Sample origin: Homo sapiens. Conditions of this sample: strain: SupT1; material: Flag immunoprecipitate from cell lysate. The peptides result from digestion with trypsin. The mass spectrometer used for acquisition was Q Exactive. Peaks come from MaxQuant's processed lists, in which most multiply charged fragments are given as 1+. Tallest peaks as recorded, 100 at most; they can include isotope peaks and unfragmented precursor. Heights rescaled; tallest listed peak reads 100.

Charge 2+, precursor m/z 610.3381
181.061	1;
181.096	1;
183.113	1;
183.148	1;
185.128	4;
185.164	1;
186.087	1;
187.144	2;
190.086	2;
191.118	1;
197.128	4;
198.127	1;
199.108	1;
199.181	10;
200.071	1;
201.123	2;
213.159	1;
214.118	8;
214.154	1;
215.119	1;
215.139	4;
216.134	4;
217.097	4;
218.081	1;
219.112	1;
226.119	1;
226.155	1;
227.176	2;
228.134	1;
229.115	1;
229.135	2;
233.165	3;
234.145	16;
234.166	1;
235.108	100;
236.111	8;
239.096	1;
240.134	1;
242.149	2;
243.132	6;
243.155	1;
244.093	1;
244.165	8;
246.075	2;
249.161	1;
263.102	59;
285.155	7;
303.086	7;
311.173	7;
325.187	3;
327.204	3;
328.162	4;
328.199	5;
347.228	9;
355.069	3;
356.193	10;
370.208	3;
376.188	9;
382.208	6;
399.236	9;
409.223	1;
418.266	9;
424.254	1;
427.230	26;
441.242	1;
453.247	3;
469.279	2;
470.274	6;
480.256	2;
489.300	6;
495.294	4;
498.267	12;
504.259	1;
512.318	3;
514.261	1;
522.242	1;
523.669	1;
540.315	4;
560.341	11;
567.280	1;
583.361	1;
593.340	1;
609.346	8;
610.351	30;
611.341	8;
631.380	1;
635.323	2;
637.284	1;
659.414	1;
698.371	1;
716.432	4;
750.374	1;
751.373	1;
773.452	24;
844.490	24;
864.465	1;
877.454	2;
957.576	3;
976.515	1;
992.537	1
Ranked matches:
1. DFLAGGVAAAISK | very strong
Elemental formula: C55H90N14O17
Bonds covered: 10 of 12
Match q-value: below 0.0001
Organism: Homo sapiens
Precursor neutral mass: 1218.662 Da
Order taken from the database: D1-F2, S12-K13
Fragment ions:
int IS-H2O	183.113
int LA	185.128
int AGG	186.087
int IS	201.123
int GGV	214.118
int GGV isotope	215.119
y2-H2O	216.134
int GVA	228.134
y2	234.145
a2	235.108
a2 isotope	236.111
int LAG	242.149
int LAG isotope	243.155
b2	263.102
int AGGV	285.155
int AAAI	327.204
y3	347.228
b3	376.188
y4	418.266
y5	489.300
y6	560.341
y7	659.414
y8	716.432
y9	773.452
y10	844.490
y11	957.576